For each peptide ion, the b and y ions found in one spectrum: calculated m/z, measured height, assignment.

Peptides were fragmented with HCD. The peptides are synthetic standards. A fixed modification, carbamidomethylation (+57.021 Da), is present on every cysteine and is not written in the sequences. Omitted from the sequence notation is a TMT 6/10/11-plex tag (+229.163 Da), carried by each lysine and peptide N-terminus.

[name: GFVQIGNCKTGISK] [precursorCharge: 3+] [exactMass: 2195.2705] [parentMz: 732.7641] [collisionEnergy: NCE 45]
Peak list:
- 287.192,62 b1
- 376.276,29 y1
- 434.260,100 b2
- 463.308,45 y2
- 533.328,65 b3
- 546.363,2 y6(2+)
- 576.392,6 y3
- 626.378,2 y7(2+)
- 633.413,47 y4
- 661.387,94 b4
- 711.911,3 y9(2+)
- 731.916,2 b9(2+)
- 734.461,23 y5
- 768.453,5 y10(2+)
- 774.471,20 b5
- 810.950,3 b11(2+)
- 831.493,11 b6
- 832.482,6 y11(2+)
- 945.536,9 b7
- 1105.566,6 b8
- 1422.814,3 y9

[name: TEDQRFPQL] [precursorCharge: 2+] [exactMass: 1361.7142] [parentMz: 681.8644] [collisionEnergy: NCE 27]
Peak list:
- 331.218,3 b1
- 357.213,15 y3
- 430.227,9 b5(2+)
- 460.260,6 b2
- 503.761,13 b6(2+)
- 504.282,9 y4
- 552.288,3 b7(2+)
- 575.287,100 b3
- 616.317,15 b8(2+)
- 703.346,2 b4
- 788.441,80 y6
- 859.447,3 b5
- 903.468,4 y7
- 1006.516,3 b6
- 1032.511,3 y8

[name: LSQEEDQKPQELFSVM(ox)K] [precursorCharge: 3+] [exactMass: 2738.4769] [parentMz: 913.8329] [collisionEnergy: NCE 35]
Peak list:
- 343.254,41 b1
- 376.276,35 y1
- 430.286,17 b2
- 523.311,12 y2
- 622.380,6 y3
- 662.363,2 y9(2+)
- 687.387,21 b4
- 708.890,95 b8(2+)
- 709.412,53 y4
- 757.417,6 b9(2+)
- 816.430,20 b5
- 821.446,24 b10(2+)
- 840.992,5 y10(2+)
- 856.480,14 y5
- 885.967,64 b11(2+)
- 905.021,15 y11(2+)
- 931.457,100 b6
- 942.509,48 b12(2+)
- 962.534,3 y12(2+)
- 969.564,8 y6
- 1016.044,30 b13(2+)
- 1027.056,2 y13(2+)
- 1059.560,48 b14(2+)
- 1091.577,3 y14(2+)
- 1098.607,5 y7
- 1109.094,14 b15(2+)
- 1182.611,5 b16(2+)
- 1199.122,8 y16(2+)
- 1226.665,3 y8
- 1323.718,21 y9
- 1416.773,18 b8
- 1770.927,2 b11

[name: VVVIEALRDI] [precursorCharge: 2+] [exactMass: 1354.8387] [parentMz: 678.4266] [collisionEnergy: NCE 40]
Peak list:
- 132.102,3 y1
- 247.129,6 y2
- 329.239,100 b1
- 403.230,10 y3
- 428.307,66 b2
- 516.314,5 y4
- 527.375,78 b3
- 555.366,22 b8(2+)
- 587.351,43 y5
- 612.879,21 b9(2+)
- 640.460,50 b4
- 716.394,16 y6
- 769.502,62 b5
- 829.478,19 y7
- 840.539,40 b6
- 928.546,22 y8
- 953.623,9 b7
- 1027.615,46 y9

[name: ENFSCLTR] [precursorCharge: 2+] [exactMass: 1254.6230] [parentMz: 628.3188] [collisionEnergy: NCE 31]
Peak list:
- 175.119,100 y1
- 276.167,12 y2
- 359.213,50 b1
- 389.251,9 y3
- 473.256,24 b2
- 549.281,6 y4
- 620.324,50 b3
- 636.313,20 y5
- 707.356,35 b4
- 783.382,17 y6
- 867.387,79 b5
- 897.425,62 y7
- 980.471,59 b6
- 1081.519,51 b7

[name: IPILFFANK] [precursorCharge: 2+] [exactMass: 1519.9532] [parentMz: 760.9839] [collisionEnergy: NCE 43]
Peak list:
- 343.254,100 b1
- 376.276,31 y1
- 440.307,12 b2
- 490.319,34 y2
- 553.391,17 b3
- 561.356,37 y3
- 666.475,13 b4
- 708.424,28 y4
- 813.544,6 b5
- 855.493,23 y5
- 960.612,3 b6
- 968.577,13 y6
- 1081.661,2 y7
- 1178.714,19 y8

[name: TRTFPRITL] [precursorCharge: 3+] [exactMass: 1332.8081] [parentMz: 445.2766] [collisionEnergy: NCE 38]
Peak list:
- 132.102,47 y1
- 233.150,47 y2
- 244.163,58 b2(2+)
- 251.671,8 y4(2+)
- 294.687,19 b3(2+)
- 300.197,8 y5(2+)
- 331.218,17 b1
- 368.221,78 b4(2+)
- 416.748,14 b5(2+)
- 494.798,11 b6(2+)
- 502.335,11 y4
- 599.388,100 y5
- 735.435,3 b4
- 746.456,17 y6
- 832.488,3 b5
- 847.504,17 y7

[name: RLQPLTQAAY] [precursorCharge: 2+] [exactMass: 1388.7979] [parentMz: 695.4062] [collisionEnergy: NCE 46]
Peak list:
- 182.081,100 y1
- 253.118,20 y2
- 386.271,60 b1
- 419.279,66 b5(2+)
- 469.803,49 b6(2+)
- 499.355,63 b2
- 533.832,40 b7(2+)
- 627.414,69 b3
- 724.467,17 b4
- 837.551,23 b5
- 938.598,34 b6
- 1066.657,11 b7

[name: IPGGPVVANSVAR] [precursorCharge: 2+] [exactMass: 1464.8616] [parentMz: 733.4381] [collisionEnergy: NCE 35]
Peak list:
- 175.119,4 y1
- 343.254,48 b1
- 432.257,1 y4
- 497.328,1 b3
- 546.299,1 y5
- 554.350,2 b4
- 562.315,5 y12(2+)
- 617.337,4 y6
- 716.405,3 y7
- 750.471,3 b6
- 849.540,2 b7
- 912.526,3 y9
- 920.577,1 b8
- 969.548,2 y10
- 1026.569,5 y11
- 1123.622,100 y12
- 1291.757,1 b12

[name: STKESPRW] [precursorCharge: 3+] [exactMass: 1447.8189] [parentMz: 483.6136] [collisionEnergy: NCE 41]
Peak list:
- 205.097,8 y1
- 317.202,15 b1
- 361.198,3 y2
- 388.258,40 b3(2+)
- 418.250,9 b2
- 452.779,100 b4(2+)
- 458.251,18 y3
- 496.295,84 b5(2+)
- 516.295,3 y6(2+)
- 545.283,40 y4
- 566.819,10 y7(2+)
- 674.326,9 y5
- 904.550,3 b4

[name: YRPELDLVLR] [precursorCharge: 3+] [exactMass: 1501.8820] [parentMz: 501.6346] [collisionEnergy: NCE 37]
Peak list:
- 175.119,100 y1
- 275.171,11 b2(2+)
- 288.203,27 y2
- 387.271,11 y3
- 393.234,9 b1
- 477.785,4 y8(2+)
- 500.355,39 y4
- 558.816,47 b7(2+)
- 608.350,25 b8(2+)
- 615.382,37 y5
- 664.892,13 b9(2+)
- 728.466,15 y6
- 857.509,4 y7
- 954.562,17 y8
- 1003.541,8 b6
- 1116.625,7 b7

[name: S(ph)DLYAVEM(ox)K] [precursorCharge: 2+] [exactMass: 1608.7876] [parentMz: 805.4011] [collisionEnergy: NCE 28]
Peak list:
- 376.276,71 y1
- 397.169,57 b1
- 512.195,100 b2
- 523.311,36 y2
- 625.280,56 b3
- 652.354,43 y3
- 751.422,34 y4
- 788.343,67 b4
- 822.459,53 y5
- 859.380,41 b5
- 958.448,39 b6
- 985.523,28 y6
- 1087.491,24 b7
- 1098.607,34 y7
- 1213.634,17 y8

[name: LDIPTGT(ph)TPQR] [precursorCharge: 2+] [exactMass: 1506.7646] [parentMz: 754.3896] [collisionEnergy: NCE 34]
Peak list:
- 175.119,18 y1
- 343.254,23 b1
- 400.230,20 y3
- 458.281,100 b2
- 501.278,19 y4
- 571.365,37 b3
- 668.418,2 b4
- 769.466,5 b5
- 826.487,2 b6
- 1050.498,2 y9

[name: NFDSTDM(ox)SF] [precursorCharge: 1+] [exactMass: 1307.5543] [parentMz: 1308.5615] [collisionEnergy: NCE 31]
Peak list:
- 344.213,24 b1
- 491.282,15 b2
- 606.308,89 b3
- 693.341,20 b4
- 794.388,18 b5
- 909.415,100 b6
- 1056.451,6 b7
- 1143.483,4 b8